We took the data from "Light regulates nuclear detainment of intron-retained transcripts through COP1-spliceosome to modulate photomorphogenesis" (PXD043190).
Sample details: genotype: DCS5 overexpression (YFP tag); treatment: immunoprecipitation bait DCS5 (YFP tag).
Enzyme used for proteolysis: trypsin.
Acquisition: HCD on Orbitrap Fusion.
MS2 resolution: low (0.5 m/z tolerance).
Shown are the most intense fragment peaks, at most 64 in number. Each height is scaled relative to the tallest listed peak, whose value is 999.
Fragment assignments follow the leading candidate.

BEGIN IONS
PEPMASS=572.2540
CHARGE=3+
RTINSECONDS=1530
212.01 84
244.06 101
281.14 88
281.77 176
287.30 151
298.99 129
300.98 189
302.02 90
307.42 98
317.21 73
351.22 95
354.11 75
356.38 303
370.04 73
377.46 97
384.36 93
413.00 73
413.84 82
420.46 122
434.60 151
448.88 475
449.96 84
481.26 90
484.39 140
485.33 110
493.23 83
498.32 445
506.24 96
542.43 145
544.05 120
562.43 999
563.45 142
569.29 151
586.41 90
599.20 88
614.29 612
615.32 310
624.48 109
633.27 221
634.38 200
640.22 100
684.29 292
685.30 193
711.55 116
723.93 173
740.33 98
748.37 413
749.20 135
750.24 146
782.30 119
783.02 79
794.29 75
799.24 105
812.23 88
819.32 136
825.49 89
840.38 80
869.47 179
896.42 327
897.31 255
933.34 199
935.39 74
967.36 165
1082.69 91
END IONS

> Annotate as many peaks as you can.
y3 +GM[Oxidation]K 351.22, y5 +PN 562.43, y5^2+ 281.77, y6 +A 633.27, y6^2+ 317.21, y7 +D 748.37, y8 +A 819.32, y10 +GG 933.34, b5 614.29, b7 +PA 782.30, b8^2+ +G 420.46, b9 +G 896.42, b9^2+ 448.88, b10 +A 967.36, b10^2+ 484.39, b15^2+ 711.55, b6^2+ or b3 356.38, y5 13C 563.45, b5 13C 615.32

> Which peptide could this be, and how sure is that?
AFHEEPAGGADAPNGM[Oxidation]K
How sure: high, 99%
Alternative assignments: none found

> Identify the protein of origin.
Zeaxanthin epoxidase, chloroplastic (ZEP, Q9FGC7), residues 307 to 323; it is shared, with other genes numbering 3.

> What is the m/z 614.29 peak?
The identity of the m/z 614.29 peak is b5: the first 5 residues (AFHEE), charge 1+.